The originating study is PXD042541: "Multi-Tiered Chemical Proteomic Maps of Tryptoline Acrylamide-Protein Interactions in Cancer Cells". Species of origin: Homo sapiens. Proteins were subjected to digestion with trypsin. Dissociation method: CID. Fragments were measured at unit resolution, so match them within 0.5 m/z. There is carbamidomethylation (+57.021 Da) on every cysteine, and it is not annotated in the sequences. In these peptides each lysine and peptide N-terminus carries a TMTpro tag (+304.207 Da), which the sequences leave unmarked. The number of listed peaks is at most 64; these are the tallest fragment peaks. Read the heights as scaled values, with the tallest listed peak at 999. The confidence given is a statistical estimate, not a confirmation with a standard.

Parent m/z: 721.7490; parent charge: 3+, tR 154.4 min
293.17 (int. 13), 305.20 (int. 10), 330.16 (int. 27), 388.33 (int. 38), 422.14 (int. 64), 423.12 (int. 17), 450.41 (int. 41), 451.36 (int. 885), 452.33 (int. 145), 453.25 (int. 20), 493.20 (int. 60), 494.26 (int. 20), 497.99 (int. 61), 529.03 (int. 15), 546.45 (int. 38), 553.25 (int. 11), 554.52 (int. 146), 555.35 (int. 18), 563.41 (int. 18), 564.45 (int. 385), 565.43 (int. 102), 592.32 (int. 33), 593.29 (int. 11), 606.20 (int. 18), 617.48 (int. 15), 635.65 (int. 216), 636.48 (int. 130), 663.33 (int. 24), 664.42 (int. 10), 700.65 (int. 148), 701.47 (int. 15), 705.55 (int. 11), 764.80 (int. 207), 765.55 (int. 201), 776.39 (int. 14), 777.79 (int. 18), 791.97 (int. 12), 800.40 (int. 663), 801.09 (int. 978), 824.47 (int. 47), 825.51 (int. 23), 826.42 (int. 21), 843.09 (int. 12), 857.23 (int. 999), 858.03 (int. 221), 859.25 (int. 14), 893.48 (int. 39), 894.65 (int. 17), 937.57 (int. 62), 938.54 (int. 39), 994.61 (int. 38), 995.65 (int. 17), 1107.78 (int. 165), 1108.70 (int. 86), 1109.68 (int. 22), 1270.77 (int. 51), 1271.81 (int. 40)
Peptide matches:
1. GTFDVIGLYEEAIK | 99%
Formula: C88[13C]14H161N17[15N]4O29; Theoretical neutral mass: 2162.2120 Da; Matched intensity: 69%; Cleavages seen: 9 of 13; Precursor neutral mass: 2162.225 Da; Stretches of unproven order: G1-V5
Assignments:
451.36: y1
564.45: y2
893.48: y5
824.47: b5
937.57: b6
994.61: b7
497.99: b7++
1107.78: b8
554.52: b8++
1270.77: b9
700.65: b10++
764.80: b11++
800.40: b12++
857.23: b13++
546.45: y2-H2O
592.32: b3-H2O
635.65: y3 or b9++
452.33: y1 M+1
565.43: y2 M+1
593.29: b3-H2O M+1
825.51: b5 M+1
894.65: y5 M+1
938.54: b6 M+1
995.65: b7 M+1
1108.70: b8 M+1
1271.81: b9 M+1